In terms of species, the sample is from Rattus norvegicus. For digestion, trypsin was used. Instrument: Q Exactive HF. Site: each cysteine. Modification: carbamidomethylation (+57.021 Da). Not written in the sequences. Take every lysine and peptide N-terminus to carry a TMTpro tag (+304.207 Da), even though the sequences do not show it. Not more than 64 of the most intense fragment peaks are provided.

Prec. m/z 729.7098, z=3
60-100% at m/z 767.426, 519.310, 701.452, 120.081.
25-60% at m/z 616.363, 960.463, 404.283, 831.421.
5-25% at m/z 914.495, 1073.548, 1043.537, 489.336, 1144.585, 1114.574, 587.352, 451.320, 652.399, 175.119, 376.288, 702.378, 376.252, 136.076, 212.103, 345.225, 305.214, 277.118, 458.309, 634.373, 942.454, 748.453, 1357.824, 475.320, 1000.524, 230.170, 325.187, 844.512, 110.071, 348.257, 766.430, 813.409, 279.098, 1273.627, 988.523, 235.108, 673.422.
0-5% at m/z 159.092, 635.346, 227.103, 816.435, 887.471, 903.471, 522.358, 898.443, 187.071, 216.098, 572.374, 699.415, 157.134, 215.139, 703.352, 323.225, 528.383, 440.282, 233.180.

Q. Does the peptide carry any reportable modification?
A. No.

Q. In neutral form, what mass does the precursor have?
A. (m/z − 1.00728) × 3 = 2186.108 Da.

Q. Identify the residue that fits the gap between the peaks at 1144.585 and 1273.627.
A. Here the gap is 129.042, a match for glutamate (E) with its residue mass of 129.043.

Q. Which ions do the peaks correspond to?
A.
175.119 y_1 +R
345.225 y_3 +GL
458.309 y_4 +L
587.352 y_5 +E
702.378 y_6 +D
831.421 y_7 +E
960.463 y_8 +E
1073.548 y_9 +L
1144.585 y_10 +A
1273.627 y_11 +E
376.252 b_1 +A
489.336 b_2 +L
652.399 b_3 +Y
767.426 b_4 +D
914.495 b_5 +F
1043.537 b_6 +E
1114.574 b_7 +A
813.409 y_7-H2O
942.454 y_8-H2O
348.257 a_1
277.118 internal FE
279.098 internal YD
120.081 imm F
136.076 imm Y
305.214 cleaved tag

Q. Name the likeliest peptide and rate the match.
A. ALYDFEALEEDELGLR
Confidence: 0.99

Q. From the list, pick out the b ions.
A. b1, b2, b3, b4, b5, b6 and b7.

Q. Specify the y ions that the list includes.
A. y1, y3, y4, y5, y6, y7, y8, y9, y10 and y11.

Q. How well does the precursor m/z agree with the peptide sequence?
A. The computed m/z is 729.7095; the error is therefore +0.4 ppm.